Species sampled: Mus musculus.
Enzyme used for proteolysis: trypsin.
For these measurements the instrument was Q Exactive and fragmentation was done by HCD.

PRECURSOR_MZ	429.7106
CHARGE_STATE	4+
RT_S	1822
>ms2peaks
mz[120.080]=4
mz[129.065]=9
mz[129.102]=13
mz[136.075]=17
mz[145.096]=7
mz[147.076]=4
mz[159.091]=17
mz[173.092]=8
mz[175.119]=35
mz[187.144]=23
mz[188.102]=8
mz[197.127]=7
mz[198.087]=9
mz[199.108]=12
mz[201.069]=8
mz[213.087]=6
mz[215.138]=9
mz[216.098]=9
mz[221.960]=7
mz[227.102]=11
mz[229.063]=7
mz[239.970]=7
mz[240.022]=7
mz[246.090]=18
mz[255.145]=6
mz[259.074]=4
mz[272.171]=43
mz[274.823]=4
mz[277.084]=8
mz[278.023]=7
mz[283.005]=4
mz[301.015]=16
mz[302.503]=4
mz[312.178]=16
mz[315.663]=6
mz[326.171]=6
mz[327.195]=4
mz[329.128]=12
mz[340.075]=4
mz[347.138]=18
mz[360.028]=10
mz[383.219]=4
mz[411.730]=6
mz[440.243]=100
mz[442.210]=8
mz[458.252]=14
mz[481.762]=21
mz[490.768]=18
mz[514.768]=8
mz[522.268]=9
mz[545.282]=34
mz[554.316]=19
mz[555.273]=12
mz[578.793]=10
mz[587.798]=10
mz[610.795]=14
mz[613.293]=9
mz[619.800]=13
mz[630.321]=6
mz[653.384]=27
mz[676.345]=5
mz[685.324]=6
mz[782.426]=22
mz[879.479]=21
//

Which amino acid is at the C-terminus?
R, arginine.

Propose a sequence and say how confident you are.
MNTLEM(+15.99)TPEVK(+114.04)HR, probability 99%

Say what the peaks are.
- 440.243: y6²⁺
- 175.119: y1
- 653.384: y4
- 187.144: TL-CO internal
- 782.426: y5
- 481.762: y7-H2O²⁺
- 879.479: y6
- 554.316: y3
- 490.768: y7²⁺
- 246.090: b2
- 347.138: b3
- 312.178: y2
- 619.800: y9-H2O²⁺
- 329.128: b3-H2O
- 199.108: TP internal
- 227.102: PE internal
- 215.138: TL internal
- 216.098: NT internal
- 198.087: NT-H2O internal
- 188.102: NT-CO internal
- 277.084: EM(+15.99) internal
- 442.210: b4-H2O
- 229.063: b2-NH3
- 197.127: TL-H2O internal
- 326.171: PEV internal
- 676.345: y10-H2O²⁺
- 327.195: y4²⁺
- 259.074: EM(+15.99)-H2O internal

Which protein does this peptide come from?
Heme oxygenase 1 (Hmox1, P14901), residues 186 to 198.

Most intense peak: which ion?
That peak, m/z 440.243, is y6²⁺: the last 6 residues (PEVKHR), charge 2+.

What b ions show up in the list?
b2 and b3.